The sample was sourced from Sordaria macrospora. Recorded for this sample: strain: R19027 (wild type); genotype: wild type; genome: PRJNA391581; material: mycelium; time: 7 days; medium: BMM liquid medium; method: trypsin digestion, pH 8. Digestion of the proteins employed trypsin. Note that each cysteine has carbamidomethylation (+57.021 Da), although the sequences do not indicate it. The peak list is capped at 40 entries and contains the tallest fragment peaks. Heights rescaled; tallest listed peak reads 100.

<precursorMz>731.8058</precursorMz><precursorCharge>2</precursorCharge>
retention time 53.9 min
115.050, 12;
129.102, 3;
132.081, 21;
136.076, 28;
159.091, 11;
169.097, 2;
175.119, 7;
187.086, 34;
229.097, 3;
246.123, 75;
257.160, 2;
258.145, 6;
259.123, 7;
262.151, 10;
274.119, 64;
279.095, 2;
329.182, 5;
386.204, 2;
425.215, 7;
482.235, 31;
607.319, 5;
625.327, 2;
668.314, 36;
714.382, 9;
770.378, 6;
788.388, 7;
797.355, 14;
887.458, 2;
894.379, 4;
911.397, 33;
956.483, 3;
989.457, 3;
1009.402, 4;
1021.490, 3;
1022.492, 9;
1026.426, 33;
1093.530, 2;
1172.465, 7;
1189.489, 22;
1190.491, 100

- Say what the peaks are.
  175.119	y_1
262.151	y_2
425.215	y_3
482.235	y_4
668.314	y_5
797.355	y_6
911.397	y_7
1026.426	y_8
1189.489	y_9
274.119	b_2
894.379	y_7-NH3
1009.402	y_8-NH3
1172.465	y_9-NH3
246.123	a_2
279.095	int(YD)
136.076	imm Y
159.091	imm W

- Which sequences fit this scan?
  SWYDNEWGYSR 99%

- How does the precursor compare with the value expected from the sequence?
  By calculation the m/z is 731.8047, which means an error of +1.4 ppm.

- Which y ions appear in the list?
  y1, y2, y3, y4, y5, y6, y7, y8 and y9.

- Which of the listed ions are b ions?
  b2.

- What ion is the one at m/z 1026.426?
  The peak at m/z 1026.426 belongs to y_8, i.e. the last 8 residues (DNEWGYSR), charge 1+.